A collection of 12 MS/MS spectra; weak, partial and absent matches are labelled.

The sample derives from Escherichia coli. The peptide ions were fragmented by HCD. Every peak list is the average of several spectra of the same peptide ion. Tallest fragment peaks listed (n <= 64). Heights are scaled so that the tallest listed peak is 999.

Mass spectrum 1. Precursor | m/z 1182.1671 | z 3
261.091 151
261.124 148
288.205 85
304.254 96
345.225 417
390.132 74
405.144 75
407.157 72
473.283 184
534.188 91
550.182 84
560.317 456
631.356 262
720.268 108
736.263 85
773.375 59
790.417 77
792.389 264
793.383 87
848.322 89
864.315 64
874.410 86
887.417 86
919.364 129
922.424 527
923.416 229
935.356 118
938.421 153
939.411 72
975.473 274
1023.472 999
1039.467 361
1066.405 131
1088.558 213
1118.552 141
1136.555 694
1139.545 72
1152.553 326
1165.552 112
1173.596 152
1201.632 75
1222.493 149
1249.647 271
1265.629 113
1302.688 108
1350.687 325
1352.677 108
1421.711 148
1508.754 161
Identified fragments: {"288.205": "y2", "345.225": "y3", "473.283": "y4", "560.317": "y5", "631.356": "y6", "922.424": "y8", "1023.472": "y9", "1136.555": "y10", "1249.647": "y11", "1350.687": "y12", "1421.711": "y13", "1508.754": "y14", "405.144": "b4", "534.188": "b5", "720.268": "b6", "848.322": "b7", "919.364": "b8", "1066.405": "b9", "1222.493": "b11", "773.375": "y7-H2O", "1118.552": "y10-H2O", "261.091": "internal ME", "390.132": "internal MEE", "923.416": "y8 13C"}
Rank 1: GSMEEWQAM(ox)GVMN(deam)YEM(ox)ESATLLTMC(cam)ASQGLR
Certainty: about even
Alternative assignments: GSMEEWQAM(ox)GVM(ox)N(deam)YEMESATLLTMC(cam)ASQGLR, less likely
These differ only in where the modification sits.
From protein: Uridine phosphorylase (udp, P12758)

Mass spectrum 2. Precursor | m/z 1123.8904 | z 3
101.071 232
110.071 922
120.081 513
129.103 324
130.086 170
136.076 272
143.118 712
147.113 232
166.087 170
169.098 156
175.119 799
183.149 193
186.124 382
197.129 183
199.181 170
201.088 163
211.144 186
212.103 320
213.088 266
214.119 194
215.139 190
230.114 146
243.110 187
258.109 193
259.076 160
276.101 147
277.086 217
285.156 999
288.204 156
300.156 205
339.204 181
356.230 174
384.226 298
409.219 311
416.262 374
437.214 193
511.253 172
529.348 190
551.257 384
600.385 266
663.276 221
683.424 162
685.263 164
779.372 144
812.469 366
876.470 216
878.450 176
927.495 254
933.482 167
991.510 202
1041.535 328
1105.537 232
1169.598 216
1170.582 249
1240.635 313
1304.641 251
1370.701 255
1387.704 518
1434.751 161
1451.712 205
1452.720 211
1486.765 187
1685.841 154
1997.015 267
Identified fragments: {"175.119": "y1", "288.204": "y2", "416.262": "y4", "529.348": "y5", "600.385": "y6", "876.470": "y8", "991.510": "y9", "1105.537": "y10", "1304.641": "y12", "1451.712": "y13", "285.156": "b3", "384.226": "b4", "683.424": "y7-CH4SO", "812.469": "y8-CH4SO", "927.495": "y9-CH4SO", "1041.535": "y10-CH4SO", "1169.598": "y11-CH4SO", "1240.635": "y12-CH4SO", "1387.704": "y13-CH4SO", "1486.765": "y14-CH4SO", "1997.015": "y19-CH4SO", "143.118": "a2", "356.230": "a4", "511.253": "internal PDVQA", "101.071": "immonium Q", "110.071": "immonium H", "120.081": "immonium F", "1452.720": "y13 13C"}
Rank 1: GLNVM(ox)QN(deam)LLTAHPDVQAVFAQNDEM(ox)ALGALR
Certainty: highly likely
Bond coverage: 12 of 30
From protein: Ribose import binding protein RbsB (rbsB, P02925)

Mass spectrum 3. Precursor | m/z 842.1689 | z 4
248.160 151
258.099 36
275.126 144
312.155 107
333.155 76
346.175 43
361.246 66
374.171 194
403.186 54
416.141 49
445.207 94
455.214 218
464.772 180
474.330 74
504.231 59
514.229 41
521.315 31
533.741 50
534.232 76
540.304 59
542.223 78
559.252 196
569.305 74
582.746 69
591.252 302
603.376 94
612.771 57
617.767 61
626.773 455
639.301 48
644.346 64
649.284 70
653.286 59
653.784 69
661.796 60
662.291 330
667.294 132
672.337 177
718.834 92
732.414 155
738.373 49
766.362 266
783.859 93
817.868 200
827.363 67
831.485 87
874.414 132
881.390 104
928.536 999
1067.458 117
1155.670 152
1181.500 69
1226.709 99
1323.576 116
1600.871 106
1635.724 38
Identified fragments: {"248.160": "y2", "361.246": "y3", "474.330": "y4", "603.376": "y5", "732.414": "y6", "831.485": "y7", "928.536": "y8", "464.772": "y8(2+)", "521.315": "y9(2+)", "275.126": "b2", "403.186": "b3", "504.231": "b4", "667.294": "b5", "766.362": "b6", "881.390": "b7", "1067.458": "b9", "534.232": "b9(2+)", "1181.500": "b10", "591.252": "b10(2+)", "626.773": "b11(2+)", "1323.576": "b12", "662.291": "b12(2+)", "718.834": "b13(2+)", "649.284": "b5-H2O", "582.746": "b10-NH3(2+)", "617.767": "b11-H2O(2+)", "653.286": "b12-H2O(2+)", "653.784": "b12-NH3(2+)", "817.868": "b15-H2O(2+)", "874.414": "b16-H2O(2+)", "639.301": "a5", "738.373": "a6", "374.171": "internal PEF", "416.141": "internal N(deam)N(deam)AN", "445.207": "internal PEFA", "455.214": "internal PVEE"}
Rank 1: HHQTYVN(deam)N(deam)ANAALESLPEFAN(deam)LPVEELITK
Certainty: more likely than not
Alternative assignments: HHQTYVN(deam)NAN(deam)AALESLPEFAN(deam)LPVEELITK, less likely
These differ only in where the modification sits.
From protein: Superoxide dismutase [Mn] (sodA, P00448)

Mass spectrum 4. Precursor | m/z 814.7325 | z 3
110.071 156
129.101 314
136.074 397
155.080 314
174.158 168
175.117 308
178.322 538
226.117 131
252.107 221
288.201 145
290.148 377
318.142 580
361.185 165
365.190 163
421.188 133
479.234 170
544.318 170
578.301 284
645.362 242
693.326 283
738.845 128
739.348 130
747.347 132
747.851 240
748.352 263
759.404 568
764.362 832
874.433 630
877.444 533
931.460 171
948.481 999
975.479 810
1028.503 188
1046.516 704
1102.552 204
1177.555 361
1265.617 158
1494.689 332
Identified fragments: {"175.117": "y1", "288.201": "y2", "544.318": "y4", "645.362": "y5", "759.404": "y6", "874.433": "y7", "975.479": "y8", "1046.516": "y9", "1177.555": "y10", "1494.689": "y13", "747.851": "y13(2+)", "252.107": "b2", "365.190": "b3", "479.234": "b4", "578.301": "b5", "693.326": "b6", "764.362": "b7", "877.444": "b8", "948.481": "b9", "1102.552": "b11", "1265.617": "b12", "738.845": "y13-H2O(2+)", "931.460": "b9-NH3", "1028.503": "b10-NH3", "155.080": "internal PG", "226.117": "internal APG", "318.142": "internal PGY", "110.071": "immonium H", "136.074": "immonium Y", "739.348": "y13-H2O(2+) 13C", "748.352": "y13(2+) 13C"}
Rank 1: HNINVN(deam)AIAPGYMATN(deam)NTQQLR
Certainty: highly likely
Bond coverage: 18 of 21
From protein: 2-dehydro-3-deoxy-D-gluconate 5-dehydrogenase (kduD, P37769)

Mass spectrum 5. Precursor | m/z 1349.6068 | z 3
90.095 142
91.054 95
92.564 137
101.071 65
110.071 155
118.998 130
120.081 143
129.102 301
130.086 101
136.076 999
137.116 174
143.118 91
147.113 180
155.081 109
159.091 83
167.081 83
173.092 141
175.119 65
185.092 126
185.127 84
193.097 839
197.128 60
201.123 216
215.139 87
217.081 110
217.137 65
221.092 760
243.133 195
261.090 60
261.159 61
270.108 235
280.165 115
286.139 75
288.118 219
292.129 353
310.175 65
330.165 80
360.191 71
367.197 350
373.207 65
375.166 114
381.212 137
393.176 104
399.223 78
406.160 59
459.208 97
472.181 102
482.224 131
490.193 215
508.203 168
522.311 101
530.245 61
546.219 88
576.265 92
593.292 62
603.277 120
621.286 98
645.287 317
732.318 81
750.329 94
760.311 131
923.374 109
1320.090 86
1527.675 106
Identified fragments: {"147.113": "y1", "310.175": "y2", "367.197": "y3", "482.224": "y4", "645.287": "y5", "760.311": "y6", "923.374": "y7", "1320.090": "y22(2+)", "221.092": "b2", "292.129": "b3", "393.176": "b4", "508.203": "b5", "621.286": "b6", "750.329": "b7", "129.102": "y1-H2O", "130.086": "y1-NH3", "375.166": "b4-H2O", "490.193": "b5-H2O", "603.277": "b6-H2O", "732.318": "b7-H2O", "193.097": "a2", "593.292": "a6", "155.081": "internal AT-H2O", "173.092": "internal AT", "215.139": "internal IE-CO", "217.081": "internal TD", "243.133": "internal IE", "261.090": "internal EM", "270.108": "internal ATD-H2O", "286.139": "internal DGI", "288.118": "internal ATD", "330.165": "internal TDI", "399.223": "internal GIVE", "459.208": "internal TDIE", "110.071": "immonium H", "120.081": "immonium F", "136.076": "immonium Y"}
Rank 1: GYATDIEMIGIEDGIVEFHRNNETTSCKYDYDGYK
Certainty: highly likely
Bond coverage: 14 of 34
From protein: Metal-binding protein ZinT (zinT, P76344)

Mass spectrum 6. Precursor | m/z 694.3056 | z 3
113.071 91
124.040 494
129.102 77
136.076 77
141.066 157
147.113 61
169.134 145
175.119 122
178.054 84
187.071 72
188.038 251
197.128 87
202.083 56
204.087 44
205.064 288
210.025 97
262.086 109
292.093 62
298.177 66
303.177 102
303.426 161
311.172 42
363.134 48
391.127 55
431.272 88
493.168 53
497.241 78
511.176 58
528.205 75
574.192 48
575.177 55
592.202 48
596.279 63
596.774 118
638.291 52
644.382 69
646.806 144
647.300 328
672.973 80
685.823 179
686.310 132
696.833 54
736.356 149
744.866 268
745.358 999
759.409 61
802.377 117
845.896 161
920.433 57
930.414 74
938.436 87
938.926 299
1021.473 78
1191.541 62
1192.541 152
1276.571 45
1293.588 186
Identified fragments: {"175.119": "y1", "303.177": "y2", "431.272": "y3", "644.382": "y5", "759.409": "y6", "1192.541": "y10", "596.774": "y10(2+)", "1293.588": "y11", "647.300": "y11(2+)", "696.833": "y12(2+)", "745.358": "y13(2+)", "802.377": "y14(2+)", "845.896": "y15(2+)", "938.926": "y17(2+)", "205.064": "b2", "262.086": "b3", "391.127": "b4", "592.202": "b6", "1276.571": "y11-NH3", "638.291": "y11-H2O(2+)", "736.356": "y13-H2O(2+)", "930.414": "y17-NH3(2+)", "141.066": "b2-CH4SO", "528.205": "b6-CH4SO", "574.192": "b6-H2O", "575.177": "b6-NH3", "363.134": "a4", "672.973": "p-CH4SO(3+)", "169.134": "internal PV-CO", "187.071": "internal GE", "197.128": "internal PV", "202.083": "internal SN", "298.177": "internal PVT", "311.172": "internal NPV"}
Rank 1: GM(ox)GESNPVTGN(deam)TC(cam)DNVKQR
Certainty: more likely than not
Alternative assignments: GM(ox)GESNPVTGNTC(cam)DN(deam)VKQR, less likely
These differ only in where the modification sits.
From protein: Outer membrane protein A (ompA, P0A910)

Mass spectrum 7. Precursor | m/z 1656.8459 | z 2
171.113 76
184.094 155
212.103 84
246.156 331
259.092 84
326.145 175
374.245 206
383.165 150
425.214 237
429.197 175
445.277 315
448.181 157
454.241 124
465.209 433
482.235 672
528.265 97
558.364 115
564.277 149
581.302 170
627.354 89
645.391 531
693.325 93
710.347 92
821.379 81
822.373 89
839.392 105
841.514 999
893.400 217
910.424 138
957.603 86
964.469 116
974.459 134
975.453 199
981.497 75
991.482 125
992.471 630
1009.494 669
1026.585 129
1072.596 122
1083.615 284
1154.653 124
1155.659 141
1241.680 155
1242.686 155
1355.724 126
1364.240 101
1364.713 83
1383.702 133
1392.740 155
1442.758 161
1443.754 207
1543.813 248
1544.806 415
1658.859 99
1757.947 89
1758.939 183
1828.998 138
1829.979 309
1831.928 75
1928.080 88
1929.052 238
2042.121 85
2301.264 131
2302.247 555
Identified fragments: {"374.245": "y3", "445.277": "y4", "558.364": "y5", "645.391": "y6", "841.514": "y8", "1026.585": "y10", "1083.615": "y11", "1154.653": "y12", "1241.680": "y13", "1443.754": "y15", "1544.806": "y16", "1758.939": "y18", "1829.979": "y19", "1929.052": "y20", "2042.121": "y21", "2302.247": "y23", "1364.713": "y27(2+)", "1442.758": "y29(2+)", "171.113": "b2", "429.197": "b4", "528.265": "b5", "1355.724": "y27-H2O(2+)", "259.092": "internal EE", "1155.659": "y12 13C", "1242.686": "y13 13C"}
Rank 1: GIEEVGPN(deam)N(deam)VPYIVATITSN(deam)SAGGQPVSLANLK
Certainty: almost certain
Bond coverage: 20 of 32
From protein: Tryptophanase (tnaA, P0A853)

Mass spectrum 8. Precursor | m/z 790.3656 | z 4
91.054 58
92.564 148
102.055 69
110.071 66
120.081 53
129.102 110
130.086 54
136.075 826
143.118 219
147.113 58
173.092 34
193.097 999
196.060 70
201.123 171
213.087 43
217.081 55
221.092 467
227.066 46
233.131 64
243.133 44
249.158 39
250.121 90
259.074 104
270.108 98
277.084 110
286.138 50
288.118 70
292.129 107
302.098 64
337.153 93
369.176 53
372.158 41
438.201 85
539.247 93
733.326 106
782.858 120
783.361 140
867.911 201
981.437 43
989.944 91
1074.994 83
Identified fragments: {"147.113": "y1", "250.121": "y2", "337.153": "y3", "438.201": "y4", "539.247": "y5", "733.326": "y12(2+)", "782.858": "y13(2+)", "867.911": "y15(2+)", "989.944": "y17(2+)", "1074.994": "y19(2+)", "221.092": "b2", "292.129": "b3", "129.102": "y1-H2O", "130.086": "y1-NH3", "981.437": "y17-NH3(2+)", "193.097": "a2", "173.092": "internal AT", "217.081": "internal TD", "243.133": "internal IE", "259.074": "internal EM(ox)-H2O", "270.108": "internal ATD-H2O", "277.084": "internal EM(ox)", "286.138": "internal DGI", "288.118": "internal ATD", "302.098": "internal EDG", "102.055": "immonium E", "110.071": "immonium H", "120.081": "immonium F", "136.075": "immonium Y", "783.361": "y13(2+) 13C"}
Rank 1: GYATDIEM(ox)IGIEDGIVEFHRNNETTSCK
Certainty: highly likely
Bond coverage: 12 of 27
From protein: Metal-binding protein ZinT (zinT, P76344)

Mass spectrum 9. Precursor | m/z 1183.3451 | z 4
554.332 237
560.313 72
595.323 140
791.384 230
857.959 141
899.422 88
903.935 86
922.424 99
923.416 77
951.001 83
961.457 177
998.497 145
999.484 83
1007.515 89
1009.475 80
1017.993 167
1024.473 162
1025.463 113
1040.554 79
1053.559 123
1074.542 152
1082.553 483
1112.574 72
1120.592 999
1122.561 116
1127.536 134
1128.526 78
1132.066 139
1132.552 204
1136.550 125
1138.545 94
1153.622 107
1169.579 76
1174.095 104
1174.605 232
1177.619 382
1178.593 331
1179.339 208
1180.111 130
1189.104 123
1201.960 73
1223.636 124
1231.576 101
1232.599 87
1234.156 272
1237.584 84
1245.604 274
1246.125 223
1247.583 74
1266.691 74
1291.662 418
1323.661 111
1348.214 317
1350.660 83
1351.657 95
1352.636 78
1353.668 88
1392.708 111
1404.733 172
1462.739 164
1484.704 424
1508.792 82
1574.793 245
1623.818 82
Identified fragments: {"791.384": "y6", "595.323": "y9(2+)", "857.959": "y14(2+)", "951.001": "y16(2+)", "1120.592": "y19(2+)", "1177.619": "y20(2+)", "1234.156": "y21(2+)", "1291.662": "y22(2+)", "1348.214": "y23(2+)", "1404.733": "y24(2+)", "1574.793": "y27(2+)", "1082.553": "y28(3+)", "1201.960": "y31(3+)", "1323.661": "y34(3+)", "1122.561": "y38(4+)", "899.422": "b8", "998.497": "b9", "1127.536": "b10", "1132.552": "b20(2+)", "1189.104": "b21(2+)", "1246.125": "b22(2+)", "1351.657": "b24(2+)", "1237.584": "b11-H2O", "1352.636": "b12-H2O", "1353.668": "b12-NH3", "1009.475": "b18-H2O(2+)", "1180.111": "b21-H2O(2+)", "999.484": "b9 13C", "1128.526": "b10 13C"}
Rank 1: GVSFEIEHVEKDN(deam)PPQDLIDLNPNQSVPTLVDRELTLWESR
Certainty: about even
Alternative assignments: GVSFEIEHVEKDNPPQDLIDLN(deam)PNQSVPTLVDRELTLWESR, less likely
These differ only in where the modification sits.
From protein: Stringent starvation protein A (sspA, P0ACA3)

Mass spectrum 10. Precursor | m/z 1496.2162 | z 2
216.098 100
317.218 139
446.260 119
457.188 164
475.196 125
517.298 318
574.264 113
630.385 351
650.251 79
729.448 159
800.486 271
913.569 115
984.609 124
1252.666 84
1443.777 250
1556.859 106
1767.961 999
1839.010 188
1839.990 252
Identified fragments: {"317.218": "y3", "446.260": "y4", "517.298": "y5", "630.385": "y6", "729.448": "y7", "800.486": "y8", "913.569": "y9", "984.609": "y10", "1443.777": "y15", "1556.859": "y16", "475.196": "b5", "574.264": "b6", "457.188": "b5-H2O", "216.098": "internal NT"}
Rank 1: GMNTAVGDEGGYAPN(deam)LGSN(deam)AEALAVIAEAVK
Certainty: highly likely
Bond coverage: 12 of 30
From protein: Enolase (eno, P0A6P9)

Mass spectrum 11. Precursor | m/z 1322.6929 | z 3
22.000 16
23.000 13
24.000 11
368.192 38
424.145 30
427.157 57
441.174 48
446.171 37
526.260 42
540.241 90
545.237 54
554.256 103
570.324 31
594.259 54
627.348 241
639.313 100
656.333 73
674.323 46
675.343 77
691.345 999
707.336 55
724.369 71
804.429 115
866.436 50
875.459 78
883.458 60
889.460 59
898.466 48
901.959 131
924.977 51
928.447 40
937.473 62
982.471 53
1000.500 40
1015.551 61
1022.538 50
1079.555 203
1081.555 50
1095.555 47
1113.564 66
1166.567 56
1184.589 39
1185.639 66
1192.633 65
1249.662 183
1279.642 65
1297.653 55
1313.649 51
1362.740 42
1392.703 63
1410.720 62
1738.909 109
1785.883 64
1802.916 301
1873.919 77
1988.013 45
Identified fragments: {"691.345": "y6", "804.429": "y7", "875.459": "y8", "1022.538": "y9", "1079.555": "y10", "1192.633": "y11", "1249.662": "y12", "1362.740": "y13", "1802.916": "y18", "901.959": "y18(2+)", "1873.919": "y19", "937.473": "y19(2+)", "656.333": "b8", "883.458": "b10", "1297.653": "b14", "1410.720": "b15", "627.348": "y6-CH4SO", "674.323": "y6-NH3", "1015.551": "y10-CH4SO", "1738.909": "y18-CH4SO", "1785.883": "y18-NH3", "427.157": "b6-NH3", "540.241": "b7-NH3", "639.313": "b8-NH3", "866.436": "b10-NH3", "1166.567": "b13-H2O", "1279.642": "b14-H2O", "1392.703": "b15-H2O", "441.174": "internal PDGGN", "446.171": "internal PSNM(ox)", "545.237": "internal PSNM(ox)V", "554.256": "internal PDGGNI"}
Rank 1: GNSGGALVNLN(deam)GELIGINTAILAPDGGNIGIGFAIPSNM(ox)VK
Certainty: highly likely
Bond coverage: 14 of 40
From protein: Periplasmic serine endoprotease DegP (degP, P0C0V0)

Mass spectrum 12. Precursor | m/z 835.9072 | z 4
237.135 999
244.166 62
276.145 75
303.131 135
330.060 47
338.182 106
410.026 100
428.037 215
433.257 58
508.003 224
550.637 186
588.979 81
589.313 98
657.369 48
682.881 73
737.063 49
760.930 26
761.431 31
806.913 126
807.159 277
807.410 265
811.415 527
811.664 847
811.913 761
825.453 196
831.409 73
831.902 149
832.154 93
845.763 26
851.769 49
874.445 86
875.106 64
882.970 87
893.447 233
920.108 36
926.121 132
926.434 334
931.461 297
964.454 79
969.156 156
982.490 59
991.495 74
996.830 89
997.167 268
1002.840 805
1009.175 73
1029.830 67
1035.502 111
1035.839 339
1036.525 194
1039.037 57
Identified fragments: {"657.369": "y6", "682.881": "y12(2+)", "760.930": "y13(2+)", "825.453": "y14(2+)", "550.637": "y14(3+)", "882.970": "y15(2+)", "588.979": "y15(3+)", "1035.502": "y27(3+)", "237.135": "b2", "338.182": "b3", "874.445": "y15-NH3(2+)", "982.490": "y17-NH3(2+)", "1039.037": "y18-NH3(2+)", "433.257": "b4-H2O", "811.415": "p-H3PO4(4+)", "831.409": "p-H2O(4+)", "589.313": "y15(3+) 13C", "761.431": "y13(2+) 13C", "811.664": "p-H3PO4(4+) 13C", "811.913": "p-H3PO4(4+) 13C2", "1035.839": "y27(3+) 13C"}
Rank 1: HVTLNGS(ph)EESIITDDERPFVAHRPSAVQR
Certainty: about even
Alternative assignments: HVTLNGSEES(ph)IITDDERPFVAHRPSAVQR, less likely; HVT(ph)LNGSEESIITDDERPFVAHRPSAVQR, less likely
These differ only in where the modification sits.